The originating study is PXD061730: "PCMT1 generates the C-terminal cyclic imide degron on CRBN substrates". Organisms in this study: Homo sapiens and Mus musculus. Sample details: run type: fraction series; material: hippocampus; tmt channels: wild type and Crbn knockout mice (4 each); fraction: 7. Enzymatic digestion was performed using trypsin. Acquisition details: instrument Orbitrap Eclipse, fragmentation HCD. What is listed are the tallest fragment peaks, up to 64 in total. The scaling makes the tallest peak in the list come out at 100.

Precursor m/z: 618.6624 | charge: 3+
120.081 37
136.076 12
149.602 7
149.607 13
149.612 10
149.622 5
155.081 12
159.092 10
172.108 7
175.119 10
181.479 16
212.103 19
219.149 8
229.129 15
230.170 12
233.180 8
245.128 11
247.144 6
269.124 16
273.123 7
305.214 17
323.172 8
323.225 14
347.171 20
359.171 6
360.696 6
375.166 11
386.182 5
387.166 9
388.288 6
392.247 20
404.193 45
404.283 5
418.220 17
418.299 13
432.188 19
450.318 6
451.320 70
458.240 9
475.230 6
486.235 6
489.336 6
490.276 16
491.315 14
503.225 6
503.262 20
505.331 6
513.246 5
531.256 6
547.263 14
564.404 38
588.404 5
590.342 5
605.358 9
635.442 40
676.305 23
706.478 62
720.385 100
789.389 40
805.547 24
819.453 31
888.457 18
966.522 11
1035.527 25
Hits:
1. [TMTpro]-SVNDVFVIEEWGR - near certain
Mods: a TMTpro tag on the N-terminus
Formula: C78[13C]7H129N19[15N]2O25
Theoretical neutral mass: 1852.9644 Da
Matched intensity: 37%
Species: Mus musculus
Neutral mass: 1852.965 Da
Order taken from the database: W11-G12
Peaks accounted for:
- 175.119: y1
- 418.220: y3
- 547.263: y4
- 676.305: y5
- 789.389: y6
- 888.457: y7
- 1035.527: y8
- 392.247: b1
- 491.315: b2
- 605.358: b3
- 720.385: b4
- 819.453: b5
- 966.522: b6
- 120.081: imm(F)
- 159.092: imm(W)
- 305.214: whole tag